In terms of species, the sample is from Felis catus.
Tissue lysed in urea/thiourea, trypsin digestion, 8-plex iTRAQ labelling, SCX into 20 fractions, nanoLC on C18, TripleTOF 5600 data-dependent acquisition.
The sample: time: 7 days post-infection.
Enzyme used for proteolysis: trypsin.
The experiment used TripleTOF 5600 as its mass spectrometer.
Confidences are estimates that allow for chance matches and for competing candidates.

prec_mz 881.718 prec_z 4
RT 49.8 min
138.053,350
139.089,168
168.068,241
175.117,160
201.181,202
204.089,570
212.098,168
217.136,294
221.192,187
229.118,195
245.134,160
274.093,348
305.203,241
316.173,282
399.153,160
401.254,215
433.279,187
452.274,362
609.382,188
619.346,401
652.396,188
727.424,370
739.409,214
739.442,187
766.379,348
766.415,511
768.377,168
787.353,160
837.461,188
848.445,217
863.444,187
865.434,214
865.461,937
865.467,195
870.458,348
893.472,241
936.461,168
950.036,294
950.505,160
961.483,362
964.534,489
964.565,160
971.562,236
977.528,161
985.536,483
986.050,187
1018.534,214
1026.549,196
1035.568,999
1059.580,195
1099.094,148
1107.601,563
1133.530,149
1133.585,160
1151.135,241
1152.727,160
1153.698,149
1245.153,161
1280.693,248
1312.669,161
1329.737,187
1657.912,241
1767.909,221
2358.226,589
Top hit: [+304.2054]-QGEFVVAMGSPFALQNTITSGIVSSAQRPAR
How sure: almost certain, 99%
Modified residues: an iTRAQ 8-plex tag on the N-terminus; Formula: C147[13C]7H251N44[15N]O47S; Monoisotopic mass: 3522.8560 Da; Intensity explained: 39%; Backbone bonds with an ion: 15 of 30; Observed mass: 3522.843 Da; Residues the ladder does not order: G2-E3, P11-F12, N16-I18, T19-A30
Peak assignments: y1 +R at 175.117, y13 at 1329.737, y16 +NTI at 1657.912, y17++ +Q at 893.472, y18++ +L at 950.036, y19++ +A at 985.536, y21++ +PF at 1107.601, y22++ +S at 1151.135, y23 +G at 2358.226, y24++ +M at 1245.153, y25++ +A at 1280.693, b1 +[+304.2054]-Q at 433.279, b3 +GE at 619.346, b4 +F at 766.415, b5 +V at 865.467, b6 +V at 964.534, b7 +A at 1035.568, y21-NH3++ at 1099.094, b5-NH3 at 848.445, b7-NH3 at 1018.534